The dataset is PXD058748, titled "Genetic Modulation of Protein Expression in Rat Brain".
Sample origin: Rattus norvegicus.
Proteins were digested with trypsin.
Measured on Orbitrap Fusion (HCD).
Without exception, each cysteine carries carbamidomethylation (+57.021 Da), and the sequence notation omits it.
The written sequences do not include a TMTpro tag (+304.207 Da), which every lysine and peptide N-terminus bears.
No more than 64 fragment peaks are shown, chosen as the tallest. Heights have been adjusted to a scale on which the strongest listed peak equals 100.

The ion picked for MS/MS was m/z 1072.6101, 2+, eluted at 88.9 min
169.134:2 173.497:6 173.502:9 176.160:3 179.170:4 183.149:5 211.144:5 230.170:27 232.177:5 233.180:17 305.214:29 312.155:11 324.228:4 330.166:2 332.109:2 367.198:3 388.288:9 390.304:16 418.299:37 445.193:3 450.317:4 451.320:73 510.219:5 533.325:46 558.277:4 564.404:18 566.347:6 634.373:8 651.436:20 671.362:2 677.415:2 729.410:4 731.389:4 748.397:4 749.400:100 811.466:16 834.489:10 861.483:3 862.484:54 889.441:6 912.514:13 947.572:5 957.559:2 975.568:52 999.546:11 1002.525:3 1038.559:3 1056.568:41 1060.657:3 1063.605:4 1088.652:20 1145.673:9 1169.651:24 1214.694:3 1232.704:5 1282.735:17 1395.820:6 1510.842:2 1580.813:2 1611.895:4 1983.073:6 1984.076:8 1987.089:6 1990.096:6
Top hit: LDTDILLGSTCSLK 99%
Precursor mass error: +0.0 ppm
Cleavages seen: 13 of 13
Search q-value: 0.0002
Species: Rattus norvegicus
Observed mass: 2143.206 Da
Order not fixed by the main ion series: none
Assignments: 305.214 = tag ion, 312.155 = internal-TDI-H2O, 330.166 = internal-TDI, 332.109 = internal-DTD, 390.304 = a1, 418.299 = b1, 445.193 = internal-DTDI, 451.320 = y1, 533.325 = b2, 564.404 = y2, 634.373 = b3, 651.436 = y3, 731.389 = b4-H2O, 749.400 = b4, 811.466 = y4, 834.489 = a5, 862.484 = b5, 912.514 = y5, 947.572 = a6, 957.559 = b6-H2O, 975.568 = b6, 999.546 = y6, 1038.559 = y7-H2O, 1056.568 = y7, 1060.657 = a7, 1063.605 = parent-H2O²⁺, 1088.652 = b7, 1145.673 = b8, 1169.651 = y8, 1214.694 = b9-H2O, 1232.704 = b9, 1282.735 = y9, 1395.820 = y10, 1510.842 = y11, 1580.813 = b12, 1611.895 = y12